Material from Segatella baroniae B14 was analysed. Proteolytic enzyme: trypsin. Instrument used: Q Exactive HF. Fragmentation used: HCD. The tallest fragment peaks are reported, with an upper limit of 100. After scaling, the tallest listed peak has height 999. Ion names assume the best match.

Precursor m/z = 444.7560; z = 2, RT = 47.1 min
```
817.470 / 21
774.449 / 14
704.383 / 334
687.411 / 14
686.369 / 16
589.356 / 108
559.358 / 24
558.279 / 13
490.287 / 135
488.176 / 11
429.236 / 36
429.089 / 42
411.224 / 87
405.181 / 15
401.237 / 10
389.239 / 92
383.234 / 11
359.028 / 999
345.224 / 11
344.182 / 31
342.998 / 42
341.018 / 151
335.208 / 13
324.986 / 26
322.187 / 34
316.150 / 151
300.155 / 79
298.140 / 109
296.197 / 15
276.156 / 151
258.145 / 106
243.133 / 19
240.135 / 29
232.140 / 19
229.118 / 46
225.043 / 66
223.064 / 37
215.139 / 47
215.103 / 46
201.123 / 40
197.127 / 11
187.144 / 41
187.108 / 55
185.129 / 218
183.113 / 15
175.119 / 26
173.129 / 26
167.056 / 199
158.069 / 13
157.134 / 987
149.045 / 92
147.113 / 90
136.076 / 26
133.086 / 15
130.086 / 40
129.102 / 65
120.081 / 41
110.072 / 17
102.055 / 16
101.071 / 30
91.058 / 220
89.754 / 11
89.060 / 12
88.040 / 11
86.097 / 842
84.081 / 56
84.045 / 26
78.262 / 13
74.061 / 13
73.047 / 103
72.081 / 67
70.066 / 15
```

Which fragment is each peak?
  147.113 y1 +K
  276.156 y2 +E
  389.239 y3 +I
  490.287 y4 +T
  589.356 y5 +V
  704.383 y6 +D
  817.470 y7 +L
  185.129 b2 +AL
  300.155 b3 +D
  129.102 y1-H2O
  130.086 y1-NH3
  258.145 y2-H2O
  686.369 y6-H2O
  344.182 y6-NH3^2
  157.134 a2
  173.129 int VT-CO
  183.113 int VT-H2O
  187.108 int DV-CO
  187.144 int TI-CO
  197.127 int TI-H2O
  201.123 int VT
  215.103 int DV
  215.139 int TI
  229.118 int LD
  243.133 int IE
  298.140 int DVT-H2O
  316.150 int DVT
  429.236 int LDVT
  72.081 immonium V
  74.061 immonium T
  84.045 immonium E-H2O
  84.081 immonium K-NH3
  86.097 immonium L/I
  88.040 immonium D
  102.055 immonium E

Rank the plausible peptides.
1. ALDVTIEK: 99%

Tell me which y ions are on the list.
y1, y2, y3, y4, y5, y6 and y7.

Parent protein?
Beta-galactosidase (PBR_1723, D8DW02), residues 847 to 854.